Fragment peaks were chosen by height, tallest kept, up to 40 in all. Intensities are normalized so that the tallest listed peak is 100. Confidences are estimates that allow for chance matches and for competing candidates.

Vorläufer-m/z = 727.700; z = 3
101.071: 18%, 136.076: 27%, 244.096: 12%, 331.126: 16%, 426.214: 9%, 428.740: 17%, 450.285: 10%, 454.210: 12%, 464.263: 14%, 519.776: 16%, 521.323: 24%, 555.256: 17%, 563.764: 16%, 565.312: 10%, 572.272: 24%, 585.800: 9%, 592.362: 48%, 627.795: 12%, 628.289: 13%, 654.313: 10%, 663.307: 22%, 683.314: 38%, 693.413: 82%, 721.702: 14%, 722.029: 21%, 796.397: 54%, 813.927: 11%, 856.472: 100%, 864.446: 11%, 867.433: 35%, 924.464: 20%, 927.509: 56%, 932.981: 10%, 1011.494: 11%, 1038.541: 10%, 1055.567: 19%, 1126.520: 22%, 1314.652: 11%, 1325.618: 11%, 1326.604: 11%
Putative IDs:
#1 AASSHTGAIAGSDQAYTAAFRK - very strong
Intensity explained: 94%; Cleavages seen: 15 of 21; From protein: Acyl-CoA synthetase (C3Y92_09500, A0A4P6HLJ4); Observed mass: 2180.078 Da; Order not fixed by the main ion series: A1-S4, G7-A8, F20-K22
Peaks accounted for: y3 +FRK at 450.285, y4 +A at 521.323, y5 +A at 592.362, y6 +T at 693.413, y7 +Y at 856.472, y7²⁺ at 428.740, y8 +A at 927.509, y8²⁺ at 464.263, y9 +Q at 1055.567, y10²⁺ +D at 585.800, y12 +GS at 1314.652, y16²⁺ at 813.927, y17²⁺ +T at 864.446, y18²⁺ +H at 932.981, b5 at 454.210, b6 +T at 555.256, b8 +GA at 683.314, b9 +I at 796.397, b10 +A at 867.433, b11 +G at 924.464, b12 +S at 1011.494, b13 +D at 1126.520, b13²⁺ at 563.764, b14²⁺ +Q at 627.795, b15 +A at 1325.618, b15²⁺ at 663.307, y9-NH3 at 1038.541, y9-NH3²⁺ at 519.776, b15-H2O²⁺ at 654.313, a5 at 426.214, p-H2O³⁺ at 721.702, p-NH3³⁺ at 722.029, internal DQ at 244.096, internal SDQ at 331.126, Imm-Q at 101.071, Imm-Y at 136.076

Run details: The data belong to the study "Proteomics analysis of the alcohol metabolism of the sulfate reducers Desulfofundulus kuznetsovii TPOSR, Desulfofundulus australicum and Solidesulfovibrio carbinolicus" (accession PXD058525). Conditions of this sample: material: cells; genotype: wild type; treatment: electron donor: ethanol; dose: 20 mM; medium: sulfate basal medium with cobalt and vitamin B12; time: mid-exponential phase. The proteins underwent trypsin digestion. Instrument = Orbitrap Exploris 480; fragmentation = HCD.